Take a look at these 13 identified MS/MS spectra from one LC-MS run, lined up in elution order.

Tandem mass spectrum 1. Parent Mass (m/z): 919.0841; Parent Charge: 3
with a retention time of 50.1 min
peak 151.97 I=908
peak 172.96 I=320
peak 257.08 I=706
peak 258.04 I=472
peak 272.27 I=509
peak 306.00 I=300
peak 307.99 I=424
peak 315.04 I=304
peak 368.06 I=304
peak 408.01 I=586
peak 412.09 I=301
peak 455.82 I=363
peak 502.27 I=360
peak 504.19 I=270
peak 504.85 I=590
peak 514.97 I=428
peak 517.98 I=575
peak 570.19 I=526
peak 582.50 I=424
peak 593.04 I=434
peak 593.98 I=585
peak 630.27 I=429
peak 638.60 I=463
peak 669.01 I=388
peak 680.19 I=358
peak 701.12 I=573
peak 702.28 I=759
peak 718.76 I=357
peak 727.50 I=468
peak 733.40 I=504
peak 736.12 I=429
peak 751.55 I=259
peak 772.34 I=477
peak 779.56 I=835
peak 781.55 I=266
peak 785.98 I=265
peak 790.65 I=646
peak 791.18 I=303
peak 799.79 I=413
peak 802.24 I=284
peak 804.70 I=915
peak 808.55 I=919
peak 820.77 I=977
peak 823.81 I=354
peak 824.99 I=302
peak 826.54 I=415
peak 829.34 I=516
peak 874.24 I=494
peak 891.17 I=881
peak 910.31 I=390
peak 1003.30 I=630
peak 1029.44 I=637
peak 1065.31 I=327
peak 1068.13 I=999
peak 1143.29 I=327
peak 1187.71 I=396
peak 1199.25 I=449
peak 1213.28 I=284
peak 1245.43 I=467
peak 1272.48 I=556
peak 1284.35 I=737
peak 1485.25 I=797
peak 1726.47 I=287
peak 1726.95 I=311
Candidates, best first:
- QAQDRGEGAEGAGGQADAGEAGAAQAAGGAR (fairly high, 90%)
Explained intensity: 18%
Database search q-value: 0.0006
Observed mass: 2754.230 Da
Ion assignments:
151.97  y3 2+
502.27  y6
630.27  y7
772.34  y9
829.34  y10
1029.44  y12
1272.48  y15
736.12  y17 2+
1284.35  b14
799.79  b17 2+
1726.47  b19

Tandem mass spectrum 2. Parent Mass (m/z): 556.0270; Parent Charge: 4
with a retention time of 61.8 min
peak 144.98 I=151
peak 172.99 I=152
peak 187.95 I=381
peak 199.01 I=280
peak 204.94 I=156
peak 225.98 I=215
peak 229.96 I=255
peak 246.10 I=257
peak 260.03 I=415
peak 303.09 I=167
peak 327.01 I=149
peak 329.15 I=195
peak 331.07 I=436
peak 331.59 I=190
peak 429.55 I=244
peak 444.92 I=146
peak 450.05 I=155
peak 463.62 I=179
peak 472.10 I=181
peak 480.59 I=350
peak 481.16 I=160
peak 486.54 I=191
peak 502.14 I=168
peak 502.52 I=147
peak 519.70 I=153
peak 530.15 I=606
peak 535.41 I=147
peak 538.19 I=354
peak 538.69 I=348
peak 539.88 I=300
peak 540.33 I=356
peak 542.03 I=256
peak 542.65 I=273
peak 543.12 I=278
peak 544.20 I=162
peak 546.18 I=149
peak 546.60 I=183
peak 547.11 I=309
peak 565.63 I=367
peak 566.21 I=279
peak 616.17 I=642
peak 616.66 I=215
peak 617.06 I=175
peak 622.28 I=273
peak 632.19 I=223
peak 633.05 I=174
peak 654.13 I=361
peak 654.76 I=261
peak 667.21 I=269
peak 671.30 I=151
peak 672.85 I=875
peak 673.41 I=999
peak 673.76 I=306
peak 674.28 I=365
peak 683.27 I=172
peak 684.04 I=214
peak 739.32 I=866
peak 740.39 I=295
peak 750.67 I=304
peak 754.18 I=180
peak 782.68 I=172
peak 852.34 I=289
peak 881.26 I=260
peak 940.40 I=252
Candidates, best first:
- GM(+15.99)ADKLDKDTAVLADSDRQR (high, 99%)
Explained intensity: 15%
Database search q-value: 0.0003
Observed mass: 2220.079 Da
Ion assignments:
303.09  y2
565.63  y10 2+
616.17  y11 2+
852.34  y15 2+
204.94  b2
260.03  b5 2+
632.19  b6
546.60  b10 2+
683.27  b19 3+
502.14  b5-NH3

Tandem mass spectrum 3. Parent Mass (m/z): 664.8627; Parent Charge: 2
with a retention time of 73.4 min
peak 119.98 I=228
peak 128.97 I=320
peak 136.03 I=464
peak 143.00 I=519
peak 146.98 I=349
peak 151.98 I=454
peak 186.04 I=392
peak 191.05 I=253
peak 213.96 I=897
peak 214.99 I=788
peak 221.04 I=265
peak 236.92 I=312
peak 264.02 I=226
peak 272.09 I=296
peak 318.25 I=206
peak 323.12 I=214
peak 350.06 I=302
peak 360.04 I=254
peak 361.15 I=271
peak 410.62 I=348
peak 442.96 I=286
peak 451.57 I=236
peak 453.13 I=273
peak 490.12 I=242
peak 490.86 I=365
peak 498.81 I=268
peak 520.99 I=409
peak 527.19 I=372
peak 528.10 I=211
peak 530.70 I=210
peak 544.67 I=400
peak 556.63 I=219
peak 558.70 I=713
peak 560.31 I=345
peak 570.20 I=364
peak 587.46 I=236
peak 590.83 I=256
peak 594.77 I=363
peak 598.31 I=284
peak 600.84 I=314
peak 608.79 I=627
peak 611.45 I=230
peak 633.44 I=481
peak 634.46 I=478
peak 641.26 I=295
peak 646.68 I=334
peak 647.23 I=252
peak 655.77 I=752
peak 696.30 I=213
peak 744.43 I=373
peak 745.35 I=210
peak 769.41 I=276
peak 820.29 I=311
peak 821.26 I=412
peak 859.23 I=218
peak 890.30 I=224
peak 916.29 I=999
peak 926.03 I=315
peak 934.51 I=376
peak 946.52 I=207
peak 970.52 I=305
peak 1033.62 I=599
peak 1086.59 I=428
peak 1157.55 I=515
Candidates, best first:
- EIGLGDAIEAGRK (high, 99%)
Explained intensity: 21%
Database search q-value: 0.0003
Observed mass: 1327.711 Da
Ion assignments:
146.98  y1
360.04  y3
560.31  y5
744.43  y7
859.23  y8
916.29  y9
1086.59  y11
769.41  b8
128.97  y1-H2O
272.09  a3
655.77  precursor-H2O 2+
745.35  y7 13C

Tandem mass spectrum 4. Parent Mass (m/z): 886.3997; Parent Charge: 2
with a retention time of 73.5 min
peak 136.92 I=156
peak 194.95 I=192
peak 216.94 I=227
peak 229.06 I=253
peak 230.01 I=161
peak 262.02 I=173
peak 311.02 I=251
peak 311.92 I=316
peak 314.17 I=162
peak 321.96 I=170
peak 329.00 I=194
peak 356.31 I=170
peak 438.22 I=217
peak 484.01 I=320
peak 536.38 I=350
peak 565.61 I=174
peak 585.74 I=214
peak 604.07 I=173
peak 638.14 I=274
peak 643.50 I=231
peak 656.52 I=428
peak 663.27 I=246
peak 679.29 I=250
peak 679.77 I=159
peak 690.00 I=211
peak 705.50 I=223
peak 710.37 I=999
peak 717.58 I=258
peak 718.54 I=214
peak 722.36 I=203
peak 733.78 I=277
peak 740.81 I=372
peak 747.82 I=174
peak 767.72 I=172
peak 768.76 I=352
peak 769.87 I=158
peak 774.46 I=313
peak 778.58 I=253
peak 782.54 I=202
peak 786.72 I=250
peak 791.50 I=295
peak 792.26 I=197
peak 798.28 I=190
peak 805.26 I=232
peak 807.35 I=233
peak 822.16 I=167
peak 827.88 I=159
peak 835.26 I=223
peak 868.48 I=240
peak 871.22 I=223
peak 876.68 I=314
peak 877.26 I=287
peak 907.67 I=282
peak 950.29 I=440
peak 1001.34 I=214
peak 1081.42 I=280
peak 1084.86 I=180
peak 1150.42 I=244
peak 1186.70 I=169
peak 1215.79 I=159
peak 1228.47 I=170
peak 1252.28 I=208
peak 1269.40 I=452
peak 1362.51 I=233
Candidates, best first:
- M(+15.99)NLQTFASETDGGTAGR (fairly high, 90%)
Explained intensity: 14%
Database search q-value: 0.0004
Observed mass: 1770.785 Da
Ion assignments:
950.29  y10
1269.40  y13
262.02  b2
604.07  b5
822.16  b7
1150.42  y12-H2O
805.26  b7-NH3
877.26  precursor-H2O 2+

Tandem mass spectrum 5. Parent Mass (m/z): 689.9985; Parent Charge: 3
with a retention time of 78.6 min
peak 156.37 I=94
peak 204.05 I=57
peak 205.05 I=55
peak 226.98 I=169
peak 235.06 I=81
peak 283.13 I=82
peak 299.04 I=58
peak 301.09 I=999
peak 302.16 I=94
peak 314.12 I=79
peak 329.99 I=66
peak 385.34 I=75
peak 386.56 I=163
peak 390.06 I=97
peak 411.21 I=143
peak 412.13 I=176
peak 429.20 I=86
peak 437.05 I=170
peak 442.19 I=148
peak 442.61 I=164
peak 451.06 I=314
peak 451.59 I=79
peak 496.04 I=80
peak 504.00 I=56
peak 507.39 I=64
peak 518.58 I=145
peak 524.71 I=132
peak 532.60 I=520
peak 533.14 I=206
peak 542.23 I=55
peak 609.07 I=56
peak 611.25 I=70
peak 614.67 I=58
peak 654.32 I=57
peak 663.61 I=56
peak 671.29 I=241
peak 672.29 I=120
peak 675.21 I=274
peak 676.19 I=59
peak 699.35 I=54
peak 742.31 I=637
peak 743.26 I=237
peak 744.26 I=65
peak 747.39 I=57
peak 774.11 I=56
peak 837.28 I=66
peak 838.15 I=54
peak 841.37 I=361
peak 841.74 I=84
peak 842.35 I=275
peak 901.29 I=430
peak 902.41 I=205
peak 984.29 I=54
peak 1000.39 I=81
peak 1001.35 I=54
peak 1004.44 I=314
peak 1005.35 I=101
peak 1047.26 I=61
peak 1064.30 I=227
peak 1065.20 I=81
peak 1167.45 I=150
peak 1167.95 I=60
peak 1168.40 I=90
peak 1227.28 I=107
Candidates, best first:
- M(+15.99)GNGKGNPEYYVAEIQPGK (high, 99%)
Explained intensity: 68%
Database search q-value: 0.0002
Observed mass: 2066.974 Da
Ion assignments:
204.05  y2
301.09  y3
429.20  y4
542.23  y5
671.29  y6
742.31  y7
841.37  y8
1004.44  y9
1167.45  y10
504.00  b5
675.21  b7
386.56  b8 2+
901.29  b9
451.06  b9 2+
1064.30  b10
532.60  b10 2+
1227.28  b11
614.67  b11 2+
663.61  b12 2+
699.35  b13 2+
283.13  y3-H2O
411.21  y4-H2O
412.13  y4-NH3
654.32  y6-NH3
442.19  b9-H2O 2+
672.29  y6 13C
676.19  b7 13C
743.26  y7 13C
902.41  b9 13C
1005.35  y9 13C
1065.20  b10 13C

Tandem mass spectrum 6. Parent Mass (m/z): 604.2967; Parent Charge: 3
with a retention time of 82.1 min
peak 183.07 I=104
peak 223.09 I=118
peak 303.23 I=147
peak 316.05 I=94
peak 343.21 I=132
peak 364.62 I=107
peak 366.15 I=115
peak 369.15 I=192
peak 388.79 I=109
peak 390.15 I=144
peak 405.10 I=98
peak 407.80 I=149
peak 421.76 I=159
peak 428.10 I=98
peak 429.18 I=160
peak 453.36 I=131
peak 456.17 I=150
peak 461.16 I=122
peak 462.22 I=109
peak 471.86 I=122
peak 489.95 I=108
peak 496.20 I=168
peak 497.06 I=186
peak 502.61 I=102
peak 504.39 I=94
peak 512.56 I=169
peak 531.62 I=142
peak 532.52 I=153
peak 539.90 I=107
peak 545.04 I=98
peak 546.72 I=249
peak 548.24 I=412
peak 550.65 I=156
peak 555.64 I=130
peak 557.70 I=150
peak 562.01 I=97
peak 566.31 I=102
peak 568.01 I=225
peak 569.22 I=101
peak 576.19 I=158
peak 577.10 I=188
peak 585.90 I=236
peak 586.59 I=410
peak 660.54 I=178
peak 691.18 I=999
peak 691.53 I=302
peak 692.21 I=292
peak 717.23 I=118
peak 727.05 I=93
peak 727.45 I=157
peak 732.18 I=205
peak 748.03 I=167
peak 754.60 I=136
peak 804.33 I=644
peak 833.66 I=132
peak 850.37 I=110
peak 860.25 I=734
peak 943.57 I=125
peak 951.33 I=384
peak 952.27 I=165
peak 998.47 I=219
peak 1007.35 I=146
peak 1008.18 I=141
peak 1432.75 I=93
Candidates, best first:
- RVLSM(+15.99)EQFLDDASQR (high, 99%)
Explained intensity: 36%
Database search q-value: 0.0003
Observed mass: 1809.868 Da
Ion assignments:
390.15  y3
461.16  y4
576.19  y5
691.18  y6
804.33  y7
951.33  y8
369.15  b3
456.17  b4
732.18  b6
860.25  b7
1007.35  b8
504.39  b8 2+
421.76  b7-H2O 2+
952.27  y8 13C

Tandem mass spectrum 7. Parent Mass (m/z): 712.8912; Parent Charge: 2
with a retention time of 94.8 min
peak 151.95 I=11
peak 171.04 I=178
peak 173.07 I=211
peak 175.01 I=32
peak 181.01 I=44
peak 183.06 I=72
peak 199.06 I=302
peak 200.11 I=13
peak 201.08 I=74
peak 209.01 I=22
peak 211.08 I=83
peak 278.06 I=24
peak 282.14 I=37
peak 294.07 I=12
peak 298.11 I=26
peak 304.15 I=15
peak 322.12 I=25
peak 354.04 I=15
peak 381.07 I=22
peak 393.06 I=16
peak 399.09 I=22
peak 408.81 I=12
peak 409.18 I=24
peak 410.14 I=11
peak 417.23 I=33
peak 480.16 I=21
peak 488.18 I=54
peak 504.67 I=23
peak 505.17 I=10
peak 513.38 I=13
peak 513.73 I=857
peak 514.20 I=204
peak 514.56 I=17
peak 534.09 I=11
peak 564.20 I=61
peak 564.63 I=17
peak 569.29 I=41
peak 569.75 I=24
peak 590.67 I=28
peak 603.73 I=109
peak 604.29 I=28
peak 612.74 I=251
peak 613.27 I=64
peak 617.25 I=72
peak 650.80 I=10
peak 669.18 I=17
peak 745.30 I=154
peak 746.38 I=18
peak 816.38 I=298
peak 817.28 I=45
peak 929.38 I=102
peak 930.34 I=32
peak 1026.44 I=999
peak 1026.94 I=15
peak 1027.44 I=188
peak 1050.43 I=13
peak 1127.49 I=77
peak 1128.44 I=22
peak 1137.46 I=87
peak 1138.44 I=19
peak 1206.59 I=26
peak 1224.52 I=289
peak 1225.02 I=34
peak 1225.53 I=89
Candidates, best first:
- SLPTPLAQEALER (high, 99%)
Explained intensity: 68%
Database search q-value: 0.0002
Observed mass: 1423.768 Da
Ion assignments:
175.01  y1
417.23  y3
488.18  y4
617.25  y5
745.30  y6
816.38  y7
929.38  y8
1026.44  y9
513.73  y9 2+
1127.49  y10
564.20  y10 2+
1224.52  y11
612.74  y11 2+
201.08  b2
298.11  b3
1206.59  y11-H2O
603.73  y11-H2O 2+
183.06  b2-H2O
381.07  b4-H2O
173.07  a2
746.38  y6 13C
817.28  y7 13C
930.34  y8 13C
1128.44  y10 13C

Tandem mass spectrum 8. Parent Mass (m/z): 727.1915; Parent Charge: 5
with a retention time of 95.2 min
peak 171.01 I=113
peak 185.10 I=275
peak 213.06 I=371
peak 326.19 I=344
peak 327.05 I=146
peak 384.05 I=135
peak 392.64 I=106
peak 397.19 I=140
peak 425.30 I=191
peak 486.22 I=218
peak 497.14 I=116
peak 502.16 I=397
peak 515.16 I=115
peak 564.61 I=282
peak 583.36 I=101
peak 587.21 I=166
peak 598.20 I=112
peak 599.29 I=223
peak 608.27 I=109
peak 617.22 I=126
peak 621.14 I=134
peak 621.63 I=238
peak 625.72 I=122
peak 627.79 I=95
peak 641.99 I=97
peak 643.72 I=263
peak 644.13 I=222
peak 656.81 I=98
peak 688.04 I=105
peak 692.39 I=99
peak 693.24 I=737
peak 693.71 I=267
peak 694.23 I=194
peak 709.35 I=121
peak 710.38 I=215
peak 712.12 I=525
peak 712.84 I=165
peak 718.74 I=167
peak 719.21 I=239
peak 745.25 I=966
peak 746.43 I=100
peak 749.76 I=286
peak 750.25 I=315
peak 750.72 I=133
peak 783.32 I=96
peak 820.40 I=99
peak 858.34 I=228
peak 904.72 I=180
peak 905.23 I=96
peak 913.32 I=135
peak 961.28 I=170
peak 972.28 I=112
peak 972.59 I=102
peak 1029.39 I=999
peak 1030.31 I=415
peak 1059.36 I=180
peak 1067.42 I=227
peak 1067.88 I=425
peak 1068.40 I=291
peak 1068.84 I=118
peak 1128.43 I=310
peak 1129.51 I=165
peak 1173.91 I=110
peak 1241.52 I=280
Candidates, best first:
- RLDNETKTASGIVIPDNAAEKPDQGEVLAIGPGKK (fairly high, 90%)
Explained intensity: 37%
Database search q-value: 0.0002
Observed mass: 3630.921 Da
Ion assignments:
486.22  y5
599.29  y6
783.32  y8
1068.40  y11
904.72  y18 2+
961.28  y19 2+
1067.88  y21 2+
712.12  y21 3+
1173.91  y23 2+
1029.39  b9
515.16  b9 2+
587.21  b11 2+
643.72  b12 2+
693.24  b13 2+
913.32  b17 2+
749.76  b14 2+ or y22 3+
1030.31  b9 13C

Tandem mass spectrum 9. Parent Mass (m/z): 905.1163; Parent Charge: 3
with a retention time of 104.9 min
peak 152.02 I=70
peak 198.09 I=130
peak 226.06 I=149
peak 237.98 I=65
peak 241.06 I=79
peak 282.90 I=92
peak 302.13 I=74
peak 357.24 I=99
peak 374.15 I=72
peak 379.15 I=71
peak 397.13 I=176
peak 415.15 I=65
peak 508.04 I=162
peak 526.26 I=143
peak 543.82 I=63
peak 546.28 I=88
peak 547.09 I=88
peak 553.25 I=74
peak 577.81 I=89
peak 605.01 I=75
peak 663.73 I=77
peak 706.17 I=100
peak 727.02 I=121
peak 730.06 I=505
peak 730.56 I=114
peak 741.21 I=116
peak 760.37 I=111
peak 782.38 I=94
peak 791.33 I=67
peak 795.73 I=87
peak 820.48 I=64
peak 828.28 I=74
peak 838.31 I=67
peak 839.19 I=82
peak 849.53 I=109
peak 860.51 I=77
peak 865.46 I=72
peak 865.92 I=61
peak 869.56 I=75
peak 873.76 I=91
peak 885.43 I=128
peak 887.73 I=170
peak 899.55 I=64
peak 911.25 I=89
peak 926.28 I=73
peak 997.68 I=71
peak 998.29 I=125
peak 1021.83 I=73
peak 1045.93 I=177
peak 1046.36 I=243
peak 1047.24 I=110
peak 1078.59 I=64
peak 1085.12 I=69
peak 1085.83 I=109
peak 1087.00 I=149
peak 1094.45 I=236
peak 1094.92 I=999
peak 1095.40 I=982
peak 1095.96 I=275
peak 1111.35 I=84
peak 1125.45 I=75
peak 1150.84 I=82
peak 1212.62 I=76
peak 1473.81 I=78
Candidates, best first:
- EGGGPQPPGYVSNLLHDHVNVGDQVK (fairly high, 90%)
Explained intensity: 32%
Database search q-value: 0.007
Observed mass: 2712.327 Da
Ion assignments:
374.15  y3
546.28  y5
1473.81  y13
838.31  y15 2+
887.73  y16 2+
997.68  y18 2+
1046.36  y19 2+
1094.92  y20 2+
730.06  y20 3+
526.26  b6
357.24  y3-NH3
226.06  b3-H2O
760.37  b9-NH3

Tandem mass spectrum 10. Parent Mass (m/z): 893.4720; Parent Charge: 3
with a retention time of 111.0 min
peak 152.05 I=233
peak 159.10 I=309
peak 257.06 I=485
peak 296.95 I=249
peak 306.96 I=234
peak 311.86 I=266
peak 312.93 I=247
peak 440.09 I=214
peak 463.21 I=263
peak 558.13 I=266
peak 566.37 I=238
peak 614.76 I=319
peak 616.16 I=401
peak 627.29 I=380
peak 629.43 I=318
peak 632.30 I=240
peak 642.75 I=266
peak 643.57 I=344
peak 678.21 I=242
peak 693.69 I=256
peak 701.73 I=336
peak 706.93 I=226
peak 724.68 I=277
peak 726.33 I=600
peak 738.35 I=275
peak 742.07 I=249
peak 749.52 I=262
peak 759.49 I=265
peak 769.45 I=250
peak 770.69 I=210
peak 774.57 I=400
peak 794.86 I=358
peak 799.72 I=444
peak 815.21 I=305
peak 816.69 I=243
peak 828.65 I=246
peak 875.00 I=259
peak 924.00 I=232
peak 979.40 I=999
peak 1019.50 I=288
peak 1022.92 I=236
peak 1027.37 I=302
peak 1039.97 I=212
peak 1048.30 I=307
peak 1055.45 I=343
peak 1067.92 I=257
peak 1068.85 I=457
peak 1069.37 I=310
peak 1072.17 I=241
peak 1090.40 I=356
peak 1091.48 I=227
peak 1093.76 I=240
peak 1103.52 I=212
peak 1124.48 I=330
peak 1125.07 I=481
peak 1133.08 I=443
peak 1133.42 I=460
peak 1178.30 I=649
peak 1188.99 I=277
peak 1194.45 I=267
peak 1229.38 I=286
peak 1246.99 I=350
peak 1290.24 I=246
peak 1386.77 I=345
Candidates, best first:
- VSVQQYQTDLANAGLAGHVVGPQAVR (fairly high, 90%)
Explained intensity: 27%
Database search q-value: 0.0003
Observed mass: 2677.394 Da
Ion assignments:
627.29  y6
726.33  y7
1019.50  y10
1090.40  y11
616.16  y19 3+
1068.85  y21 2+
1133.42  y22 2+
1246.99  y24 2+
1290.24  y25 2+
738.35  b14 2+
794.86  b15 2+
1055.45  b21 2+
1103.52  b22 2+
159.10  a2
815.21  y17 2+ or b7-H2O
1091.48  y11 13C

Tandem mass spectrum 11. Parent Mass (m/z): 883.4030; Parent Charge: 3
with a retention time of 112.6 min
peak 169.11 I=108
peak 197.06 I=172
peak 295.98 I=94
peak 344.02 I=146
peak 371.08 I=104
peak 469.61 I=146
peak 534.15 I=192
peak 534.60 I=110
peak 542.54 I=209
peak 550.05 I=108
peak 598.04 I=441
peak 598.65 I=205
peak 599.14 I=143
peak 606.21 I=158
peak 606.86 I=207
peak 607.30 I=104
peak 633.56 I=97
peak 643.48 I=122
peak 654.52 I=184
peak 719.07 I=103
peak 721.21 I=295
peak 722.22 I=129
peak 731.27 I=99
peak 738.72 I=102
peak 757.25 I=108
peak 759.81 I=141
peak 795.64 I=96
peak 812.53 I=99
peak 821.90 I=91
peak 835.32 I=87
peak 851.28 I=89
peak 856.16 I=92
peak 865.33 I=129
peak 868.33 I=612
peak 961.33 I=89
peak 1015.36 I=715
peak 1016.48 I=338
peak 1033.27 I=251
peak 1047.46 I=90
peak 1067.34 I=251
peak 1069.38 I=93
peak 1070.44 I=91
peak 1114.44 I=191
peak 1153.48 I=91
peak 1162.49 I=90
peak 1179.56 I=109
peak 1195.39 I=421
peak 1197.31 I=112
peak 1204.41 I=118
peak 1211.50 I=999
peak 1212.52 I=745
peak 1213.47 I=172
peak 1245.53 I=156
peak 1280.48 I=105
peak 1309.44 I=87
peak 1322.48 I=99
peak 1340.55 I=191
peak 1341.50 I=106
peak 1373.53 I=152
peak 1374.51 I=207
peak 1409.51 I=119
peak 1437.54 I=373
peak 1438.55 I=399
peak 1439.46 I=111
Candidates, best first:
- M(+15.99)QEERDFDQIEPVFFSTSNAGGK (fairly high, 90%)
Explained intensity: 55%
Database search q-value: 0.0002
Observed mass: 2647.187 Da
Ion assignments:
721.21  y8
868.33  y9
1015.36  y10
1114.44  y11
1211.50  y12
606.21  y12 2+
1340.55  y13
534.15  b4
1067.34  b8
534.60  b8 2+
1195.39  b9
598.04  b9 2+
1437.54  b11
851.28  y9-NH3
1280.48  a10
722.22  y8 13C
1016.48  y10 13C
1212.52  y12 13C
1341.50  y13 13C
1438.55  b11 13C

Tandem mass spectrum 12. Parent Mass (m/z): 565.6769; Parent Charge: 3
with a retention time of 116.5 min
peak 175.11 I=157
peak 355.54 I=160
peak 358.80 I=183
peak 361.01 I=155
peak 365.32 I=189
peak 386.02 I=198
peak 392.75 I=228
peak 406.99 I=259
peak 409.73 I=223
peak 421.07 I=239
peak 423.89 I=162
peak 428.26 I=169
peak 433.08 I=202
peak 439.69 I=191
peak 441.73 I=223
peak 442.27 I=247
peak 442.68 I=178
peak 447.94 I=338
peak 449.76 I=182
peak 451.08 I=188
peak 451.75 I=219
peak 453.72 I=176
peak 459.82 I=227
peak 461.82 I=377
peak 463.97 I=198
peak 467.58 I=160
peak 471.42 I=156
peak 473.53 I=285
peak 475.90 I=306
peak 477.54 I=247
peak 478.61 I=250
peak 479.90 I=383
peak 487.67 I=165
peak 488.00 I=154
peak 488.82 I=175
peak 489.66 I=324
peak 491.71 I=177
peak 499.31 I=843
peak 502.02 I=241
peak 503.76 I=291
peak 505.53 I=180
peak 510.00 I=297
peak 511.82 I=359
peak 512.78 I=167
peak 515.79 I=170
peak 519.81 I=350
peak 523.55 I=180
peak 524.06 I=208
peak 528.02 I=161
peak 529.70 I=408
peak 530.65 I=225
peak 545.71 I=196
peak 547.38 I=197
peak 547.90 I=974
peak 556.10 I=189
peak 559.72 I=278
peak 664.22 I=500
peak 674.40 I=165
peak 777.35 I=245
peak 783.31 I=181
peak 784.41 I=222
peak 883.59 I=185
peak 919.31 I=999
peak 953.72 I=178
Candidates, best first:
- QDVLDKIVATIPVKR (fairly high, 90%)
Explained intensity: 13%
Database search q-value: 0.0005
Observed mass: 1694.009 Da
Ion assignments:
175.11  y1
499.31  y4
392.75  y7 2+
883.59  y8
442.27  y8 2+
406.99  b7 2+
491.71  b9 2+

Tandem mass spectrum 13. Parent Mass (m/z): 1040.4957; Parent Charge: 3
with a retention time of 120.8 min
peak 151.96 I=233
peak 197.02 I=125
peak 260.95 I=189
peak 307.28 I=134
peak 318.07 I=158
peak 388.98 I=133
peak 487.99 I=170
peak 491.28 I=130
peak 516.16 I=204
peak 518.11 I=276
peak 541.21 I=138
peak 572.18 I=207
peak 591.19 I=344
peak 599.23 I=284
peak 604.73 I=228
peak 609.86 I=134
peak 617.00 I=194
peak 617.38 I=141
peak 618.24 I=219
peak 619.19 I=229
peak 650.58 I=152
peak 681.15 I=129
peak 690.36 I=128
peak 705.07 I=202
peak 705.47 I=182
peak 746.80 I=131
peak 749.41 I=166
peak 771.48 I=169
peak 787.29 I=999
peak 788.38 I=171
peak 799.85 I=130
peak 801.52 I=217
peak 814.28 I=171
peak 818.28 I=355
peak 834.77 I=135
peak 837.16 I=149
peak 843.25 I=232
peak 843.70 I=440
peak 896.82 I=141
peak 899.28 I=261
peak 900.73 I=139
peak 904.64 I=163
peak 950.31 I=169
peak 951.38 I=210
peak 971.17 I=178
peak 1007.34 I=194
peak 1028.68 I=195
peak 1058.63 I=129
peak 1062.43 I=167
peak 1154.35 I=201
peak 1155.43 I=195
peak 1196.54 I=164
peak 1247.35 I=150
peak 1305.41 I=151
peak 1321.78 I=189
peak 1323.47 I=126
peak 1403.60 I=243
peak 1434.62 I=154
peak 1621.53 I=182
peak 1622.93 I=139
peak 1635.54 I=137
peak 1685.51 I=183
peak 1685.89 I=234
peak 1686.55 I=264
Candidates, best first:
- VVTM(+15.99)GIPSNGEYGIPADTM(+15.99)FGYPVTTANGK (fairly high, 90%)
Explained intensity: 30%
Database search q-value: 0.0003
Observed mass: 3118.465 Da
Ion assignments:
318.07  y3
388.98  y4
591.19  y6
690.36  y7
787.29  y8
950.31  y9
1007.34  y10
1154.35  y11
1685.51  y16
843.70  y16 2+
617.38  b6
1434.62  b14
599.23  b6-H2O
1247.35  b12-NH3
788.38  y8 13C

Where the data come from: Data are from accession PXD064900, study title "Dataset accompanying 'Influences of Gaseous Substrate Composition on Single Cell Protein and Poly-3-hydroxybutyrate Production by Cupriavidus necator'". The sample was taken from Cupriavidus necator H16. Sample conditions: strain: H16 (ATCC 17699); material: cell pellet; medium: defined minimal medium DSM 55 modified. Proteolysis: trypsin. Data acquired on Orbitrap Fusion Lumos. The fragment scans are low resolution (about ±0.5 m/z).